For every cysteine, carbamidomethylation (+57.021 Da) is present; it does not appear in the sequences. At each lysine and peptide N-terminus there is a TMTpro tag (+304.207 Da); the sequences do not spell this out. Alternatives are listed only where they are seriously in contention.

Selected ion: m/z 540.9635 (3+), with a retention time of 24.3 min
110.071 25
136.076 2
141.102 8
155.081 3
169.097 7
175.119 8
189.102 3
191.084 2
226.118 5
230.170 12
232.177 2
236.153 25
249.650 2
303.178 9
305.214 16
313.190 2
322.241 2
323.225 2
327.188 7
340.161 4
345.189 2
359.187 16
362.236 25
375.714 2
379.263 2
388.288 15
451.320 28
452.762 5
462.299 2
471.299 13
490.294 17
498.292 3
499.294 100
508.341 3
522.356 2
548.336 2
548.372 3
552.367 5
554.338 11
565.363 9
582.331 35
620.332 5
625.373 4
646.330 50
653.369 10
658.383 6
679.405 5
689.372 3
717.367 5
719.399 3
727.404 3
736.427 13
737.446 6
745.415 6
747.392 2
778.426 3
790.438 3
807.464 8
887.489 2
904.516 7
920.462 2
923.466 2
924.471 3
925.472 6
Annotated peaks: 451.32 is y1 +K, 565.36 is y2 +N, 679.41 is y3 +N, 736.43 is y4 +G, 807.46 is y5 +A, 904.52 is y6 +P, 452.76 is y6^2, 362.24 is b1 +G, 499.29 is b2 +H, 646.33 is b3 +M(ox), 717.37 is b4 +A, 359.19 is b4^2, 548.34 is y2-NH3, 719.40 is y4-NH3, 790.44 is y5-NH3, 887.49 is y6-NH3, 582.33 is b3-CH4SO, 653.37 is b4-CH4SO, 924.47 is b7-H2O, 471.30 is a2, 689.37 is a4, 141.10 is int(AP-CO), 169.10 is int(AP), 226.12 is int(PAG), 340.16 is int(PAGN), 110.07 is imm H, 305.21 is intact tag
Call: GHM(ox)APAGNNK
Probability correct: 99%
Modified residues: oxidation on M3
Monoisotopic mass: 1619.8699 Da
Precursor mass error: -0.8 ppm
Intensity explained: 68%
Taxon: Mus musculus
Precursor neutral mass: 1619.869 Da
Residues whose order the peaks leave open: none

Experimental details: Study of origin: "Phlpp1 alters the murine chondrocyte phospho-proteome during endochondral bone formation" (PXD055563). In terms of species, the sample is from Mus musculus. Digested with trypsin. Note that the instrument was Orbitrap Fusion Lumos.